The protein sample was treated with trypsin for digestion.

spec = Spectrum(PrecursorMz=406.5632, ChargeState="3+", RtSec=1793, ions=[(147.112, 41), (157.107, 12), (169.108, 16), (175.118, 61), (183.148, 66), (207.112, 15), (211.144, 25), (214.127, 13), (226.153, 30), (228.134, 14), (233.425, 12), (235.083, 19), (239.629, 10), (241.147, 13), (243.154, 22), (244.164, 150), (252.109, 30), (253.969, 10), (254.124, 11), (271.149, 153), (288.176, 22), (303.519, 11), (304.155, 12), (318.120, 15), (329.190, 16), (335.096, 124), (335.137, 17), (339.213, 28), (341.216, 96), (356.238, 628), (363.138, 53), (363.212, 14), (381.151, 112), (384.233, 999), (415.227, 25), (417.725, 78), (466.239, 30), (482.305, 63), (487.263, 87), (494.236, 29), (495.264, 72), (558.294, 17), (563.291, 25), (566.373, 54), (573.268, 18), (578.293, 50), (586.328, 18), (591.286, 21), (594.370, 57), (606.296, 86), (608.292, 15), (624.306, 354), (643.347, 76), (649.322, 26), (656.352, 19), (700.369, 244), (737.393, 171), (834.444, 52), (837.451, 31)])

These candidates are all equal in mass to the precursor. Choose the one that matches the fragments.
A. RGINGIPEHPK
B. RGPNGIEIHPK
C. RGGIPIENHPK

C fits best. The b and y ions that match come to 4 for A, 4 for B and 13 for C.

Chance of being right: 99%
Marked peaks:
| m/z | ion |
|---|---|
| 147.112 | y1 |
| 183.148 | int(IP-CO) |
| 211.144 | int(IP) |
| 214.127 | b2 |
| 226.153 | y2-H2O |
| 228.134 | int(GGI) |
| 241.147 | b5^2 |
| 243.154 | a3 |
| 244.164 | y2 |
| 252.109 | int(NH) |
| 254.124 | b3-NH3 |
| 271.149 | b3 |
| 356.238 | a4 |
| 363.138 | int(ENH-H2O) |
| 363.212 | y3-H2O |
| 381.151 | int(ENH) |
| 384.233 | b4 |
| 417.725 | y7^2 |
| 494.236 | int(IENH) |
| 495.264 | y4 |
| 566.373 | a6 |
| 591.286 | int(PIENH) |
| 594.370 | b6 |
| 606.296 | y5-H2O |
| 624.306 | y5 |
| 737.393 | y6 |
| 834.444 | y7 |
| 837.451 | b8 |